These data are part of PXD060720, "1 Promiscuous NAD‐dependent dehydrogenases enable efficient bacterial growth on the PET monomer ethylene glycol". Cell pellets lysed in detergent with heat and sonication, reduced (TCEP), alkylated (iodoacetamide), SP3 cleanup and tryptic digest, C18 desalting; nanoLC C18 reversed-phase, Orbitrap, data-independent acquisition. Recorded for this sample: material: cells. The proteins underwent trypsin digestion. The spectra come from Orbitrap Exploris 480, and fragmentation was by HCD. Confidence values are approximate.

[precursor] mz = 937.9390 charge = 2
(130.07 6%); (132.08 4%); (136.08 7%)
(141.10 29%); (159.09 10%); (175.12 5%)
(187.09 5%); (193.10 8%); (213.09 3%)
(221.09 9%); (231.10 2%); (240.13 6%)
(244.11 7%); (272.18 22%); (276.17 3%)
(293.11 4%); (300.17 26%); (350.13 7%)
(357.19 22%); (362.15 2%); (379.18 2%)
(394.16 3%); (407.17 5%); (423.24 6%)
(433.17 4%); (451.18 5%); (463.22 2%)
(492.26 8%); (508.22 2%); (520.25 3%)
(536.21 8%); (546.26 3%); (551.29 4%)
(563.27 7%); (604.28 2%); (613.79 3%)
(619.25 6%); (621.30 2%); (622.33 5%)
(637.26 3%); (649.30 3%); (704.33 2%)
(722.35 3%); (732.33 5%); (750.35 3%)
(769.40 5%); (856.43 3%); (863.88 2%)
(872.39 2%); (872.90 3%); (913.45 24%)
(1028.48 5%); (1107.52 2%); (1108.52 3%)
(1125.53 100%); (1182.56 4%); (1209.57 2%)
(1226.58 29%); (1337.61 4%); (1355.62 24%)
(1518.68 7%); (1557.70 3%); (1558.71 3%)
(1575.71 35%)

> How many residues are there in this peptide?
Length: 16 residues.

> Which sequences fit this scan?
IWGYETPDGSFAQFTR (99%)

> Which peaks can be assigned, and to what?
136.08: imm Y
159.09: imm W
175.12: y1
193.10: int. GY-CO
213.09: int. PD
221.09: int. GY
231.10: int. ET
244.11: int. WG
272.18: a2
276.17: y2
293.11: int. YE
300.17: b2
350.13: int. GYE
357.19: b3
394.16: int. YET
407.17: int. WGY
423.24: y3
451.18: int. GYET
492.26: a4
520.25: b4
536.21: int. WGYE
551.29: y4
563.27: y10 2+
613.79: y11 2+
621.30: a5
622.33: y5
649.30: b5
722.35: a6
732.33: b6-H2O
750.35: b6
769.40: y6
856.43: y7
872.39: y15-H2O 2+
872.90: y15-H2O 2+ iso1
913.45: y8
1028.48: y9
1107.52: y10-H2O
1125.53: y10
1226.58: y11
1337.61: y12-H2O
1355.62: y12
1518.68: y13
1557.70: y14-H2O
1558.71: y14-H2O iso1
1575.71: y14

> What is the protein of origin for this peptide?
Crotonyl-CoA reductase (Pden_3873, A1B8U5), residues 153 to 168.